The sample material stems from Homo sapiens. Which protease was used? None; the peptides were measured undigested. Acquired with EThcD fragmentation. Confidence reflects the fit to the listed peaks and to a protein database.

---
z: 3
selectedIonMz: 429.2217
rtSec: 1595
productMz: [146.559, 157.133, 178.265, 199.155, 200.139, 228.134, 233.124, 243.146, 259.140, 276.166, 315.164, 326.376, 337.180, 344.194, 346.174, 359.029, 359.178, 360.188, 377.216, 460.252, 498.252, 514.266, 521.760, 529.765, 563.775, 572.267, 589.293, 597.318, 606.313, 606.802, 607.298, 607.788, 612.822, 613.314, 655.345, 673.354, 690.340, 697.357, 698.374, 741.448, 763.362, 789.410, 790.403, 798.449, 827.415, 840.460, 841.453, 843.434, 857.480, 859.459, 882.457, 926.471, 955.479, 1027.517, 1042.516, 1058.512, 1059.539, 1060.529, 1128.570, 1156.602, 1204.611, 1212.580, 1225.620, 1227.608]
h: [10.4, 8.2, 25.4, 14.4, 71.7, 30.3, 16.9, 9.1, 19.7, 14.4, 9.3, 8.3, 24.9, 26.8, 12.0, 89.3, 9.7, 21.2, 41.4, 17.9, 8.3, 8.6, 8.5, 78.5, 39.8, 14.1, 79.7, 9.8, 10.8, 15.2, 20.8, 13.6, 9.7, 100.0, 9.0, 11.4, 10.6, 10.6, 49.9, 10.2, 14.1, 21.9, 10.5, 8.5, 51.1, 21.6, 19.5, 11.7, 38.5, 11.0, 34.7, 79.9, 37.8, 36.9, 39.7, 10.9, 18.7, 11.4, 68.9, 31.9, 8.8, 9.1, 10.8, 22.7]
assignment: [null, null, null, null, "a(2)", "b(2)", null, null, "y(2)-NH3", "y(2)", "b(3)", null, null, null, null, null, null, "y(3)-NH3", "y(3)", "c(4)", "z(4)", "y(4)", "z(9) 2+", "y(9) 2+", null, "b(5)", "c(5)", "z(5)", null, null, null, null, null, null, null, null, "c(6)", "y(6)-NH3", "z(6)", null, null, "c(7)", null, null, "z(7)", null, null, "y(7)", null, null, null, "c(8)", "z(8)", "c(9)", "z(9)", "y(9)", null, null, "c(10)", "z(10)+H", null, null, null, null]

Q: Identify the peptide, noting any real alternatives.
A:
1) NISQETVHTTR: 99%

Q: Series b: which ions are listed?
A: b2, b3 and b5.

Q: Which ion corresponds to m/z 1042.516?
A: The ion z(9) gives the peak at m/z 1042.516; it corresponds to the last 9 residues (SQETVHTTR), charge 1+.

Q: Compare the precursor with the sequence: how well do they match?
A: The calculated m/z is 429.2214, so the error is +0.8 ppm.

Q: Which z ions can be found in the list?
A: z4, z5, z6, z7, z8 and z9.